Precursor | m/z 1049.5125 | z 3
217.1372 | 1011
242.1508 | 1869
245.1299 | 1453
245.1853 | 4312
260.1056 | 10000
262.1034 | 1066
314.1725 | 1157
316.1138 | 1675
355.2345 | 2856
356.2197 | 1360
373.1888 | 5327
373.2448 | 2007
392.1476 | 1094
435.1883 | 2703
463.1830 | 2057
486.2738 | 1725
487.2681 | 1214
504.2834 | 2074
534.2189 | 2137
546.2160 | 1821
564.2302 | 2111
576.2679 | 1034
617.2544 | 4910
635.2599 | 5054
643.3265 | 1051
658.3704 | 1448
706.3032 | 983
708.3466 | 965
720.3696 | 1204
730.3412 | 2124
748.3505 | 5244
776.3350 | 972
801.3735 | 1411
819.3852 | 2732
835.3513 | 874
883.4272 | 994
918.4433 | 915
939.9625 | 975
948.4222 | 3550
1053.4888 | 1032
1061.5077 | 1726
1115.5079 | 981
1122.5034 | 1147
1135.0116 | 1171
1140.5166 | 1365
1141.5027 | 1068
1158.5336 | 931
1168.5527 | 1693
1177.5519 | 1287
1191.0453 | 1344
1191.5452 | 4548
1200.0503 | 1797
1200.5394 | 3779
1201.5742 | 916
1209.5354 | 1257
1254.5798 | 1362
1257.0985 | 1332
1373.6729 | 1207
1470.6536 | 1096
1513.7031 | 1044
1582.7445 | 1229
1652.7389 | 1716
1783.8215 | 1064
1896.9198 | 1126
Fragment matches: 245.1853 (y_2 +LL), 373.2448 (y_3 +Q), 504.2834 (y_4 +M), 435.1883 (b_4), 564.2302 (b_5 +E), 635.2599 (b_6 +A), 748.3505 (b_7 +I), 819.3852 (b_8 +A), 948.4222 (b_9 +E), 1061.5077 (b_10 +L), 1158.5336 (b_21++), 355.2345 (y_3-H2O), 356.2197 (y_3-NH3), 486.2738 (y_4-H2O), 487.2681 (y_4-NH3), 546.2160 (b_5-H2O), 617.2544 (b_6-H2O), 730.3412 (b_7-H2O), 801.3735 (b_8-H2O), 1200.0503 (b_22-H2O++), 1200.5394 (b_22-NH3++), 1257.0985 (b_23-NH3++), 217.1372 (int IM-CO), 242.1508 (int QL), 245.1299 (int IM), 260.1056 (int MQ), 314.1725 (int EAI), 316.1138 (int DEA), 373.1888 (int IMQ), 463.1830 (int AFDE)
Peptide call: TAFDEAIAELDTLSEESYKDSTLIMQLL
Conf.: 90%
Competing matches: none in contention
Modified residues: none | Error: -3.4 ppm | Share of listed intensity explained: 65% | Bond coverage: 11 of 27 | Protein: 14-3-3 protein zeta/delta (Ywhaz, G3HKZ1) | Position in protein: 194-221 | Species: Cricetulus griseus | Observed mass: 3145.516 Da

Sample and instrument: Biological source: Cricetulus griseus. Recorded for this sample: strain: CHO-K1 (monoclonal antibody producing); material: cells; medium: SFM-II; treatment: temperature shift to 31 °C. Proteins were cut into peptides with trypsin. Setup: Orbitrap Eclipse, HCD.